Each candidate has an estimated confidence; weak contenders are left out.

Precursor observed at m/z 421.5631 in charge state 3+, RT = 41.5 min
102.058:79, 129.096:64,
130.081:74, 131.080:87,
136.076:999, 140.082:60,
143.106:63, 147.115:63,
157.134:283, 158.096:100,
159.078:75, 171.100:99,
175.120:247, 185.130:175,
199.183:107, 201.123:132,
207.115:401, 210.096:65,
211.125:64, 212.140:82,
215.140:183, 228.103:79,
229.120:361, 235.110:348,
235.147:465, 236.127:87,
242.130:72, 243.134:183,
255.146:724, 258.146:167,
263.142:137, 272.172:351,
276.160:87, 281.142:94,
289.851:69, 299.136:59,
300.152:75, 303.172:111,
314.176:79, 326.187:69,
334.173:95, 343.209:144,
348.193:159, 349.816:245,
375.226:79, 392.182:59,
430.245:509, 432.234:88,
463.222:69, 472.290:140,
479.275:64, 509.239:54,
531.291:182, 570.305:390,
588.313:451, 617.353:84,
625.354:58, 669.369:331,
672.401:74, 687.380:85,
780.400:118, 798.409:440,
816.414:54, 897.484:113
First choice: IAYVEVGTSAPR, confident
PTMs: none
Precursor mass error: +0.6 ppm
Bond coverage: 10 of 11
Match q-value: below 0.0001
Protein: ATP-binding protein (Cgl0772, Q8NSA7)
Protein positions: 57-68
Protein's organism: Corynebacterium glutamicum
Observed mass: 1261.667 Da
Order not fixed by the main ion series: I1-A2
Peaks accounted for: imm Y 136.076 | a2 157.134 | int GT 159.078 | y1 175.120 | b2 185.130 | int VE-CO 201.123 | y4-NH3++ 207.115 | int VE 229.120 | int AY 235.110 | int YV-CO 235.147 | y2-NH3 255.146 | int VGT 258.146 | int YV 263.142 | y2 272.172 | y3-NH3 326.187 | y3 343.209 | b3 348.193 | int YVE 392.182 | y4 430.245 | int AYVE 463.222 | y5 531.291 | y6-H2O 570.305 | y6 588.313 | y7-H2O 669.369 | y7 687.380 | y8-H2O 798.409 | y8 816.414 | y9-H2O 897.484

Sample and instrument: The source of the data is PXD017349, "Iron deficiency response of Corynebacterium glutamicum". organism=Corynebacterium glutamicum ATCC 13032. Conditions of this sample: strain: ATCC 13032; genotype: wild type; material: cells; medium: glucose minimal medium; time: late exponential phase; treatment: regular iron; dose: 36 µM iron. Proteolysis: trypsin. The instrument in this experiment was TripleTOF 6600.